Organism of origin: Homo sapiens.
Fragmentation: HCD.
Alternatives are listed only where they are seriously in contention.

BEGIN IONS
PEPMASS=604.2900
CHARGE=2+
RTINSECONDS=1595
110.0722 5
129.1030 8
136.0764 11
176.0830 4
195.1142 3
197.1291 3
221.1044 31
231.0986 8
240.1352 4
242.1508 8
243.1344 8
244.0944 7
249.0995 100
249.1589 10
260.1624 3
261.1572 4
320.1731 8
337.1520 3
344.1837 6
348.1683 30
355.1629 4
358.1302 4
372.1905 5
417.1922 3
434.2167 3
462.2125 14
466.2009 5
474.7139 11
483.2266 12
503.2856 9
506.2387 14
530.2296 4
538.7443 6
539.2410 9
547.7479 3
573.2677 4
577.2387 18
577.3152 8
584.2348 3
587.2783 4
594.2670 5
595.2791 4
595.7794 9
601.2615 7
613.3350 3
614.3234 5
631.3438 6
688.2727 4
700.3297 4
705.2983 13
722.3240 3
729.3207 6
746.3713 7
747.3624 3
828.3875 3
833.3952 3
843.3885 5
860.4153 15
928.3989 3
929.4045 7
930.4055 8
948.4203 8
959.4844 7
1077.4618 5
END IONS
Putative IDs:
#1 [Gln->pyro-Glu]-QHVNDQKDQL 0.99
PTMs: cyclisation to pyroglutamate on the N-terminus
Elemental formula: C50H78N16O19
Theoretical neutral mass: 1206.5629 Da
Precursor error: +2.1 ppm
Order not shown by the fragments: Q1-H2
Peak annotations:
  260.1624 y2 +QL
  503.2856 y4 +KD
  631.3438 y5 +Q
  746.3713 y6 +D
  860.4153 y7 +N
  959.4844 y8 +V
  249.0995 b2 +[Gln->pyro-Glu]-QH
  348.1683 b3 +V
  462.2125 b4 +N
  577.2387 b5 +D
  705.2983 b6 +Q
  833.3952 b7 +K
  948.4203 b8 +D
  474.7139 b8++
  538.7443 b9++ +Q
  242.1508 y2-H2O
  243.1344 y2-NH3
  613.3350 y5-H2O
  614.3234 y5-NH3
  843.3885 y7-NH3
  688.2727 b6-NH3
  930.4055 b8-H2O
  466.2009 b8-NH3++
  530.2296 b9-NH3++
  221.1044 a2
  320.1731 a3
  434.2167 a4
  595.7794 p-NH3++
  244.0944 int. DQ
  372.1905 int. DQK
  110.0722 H immonium
  539.2410 b9++ isotope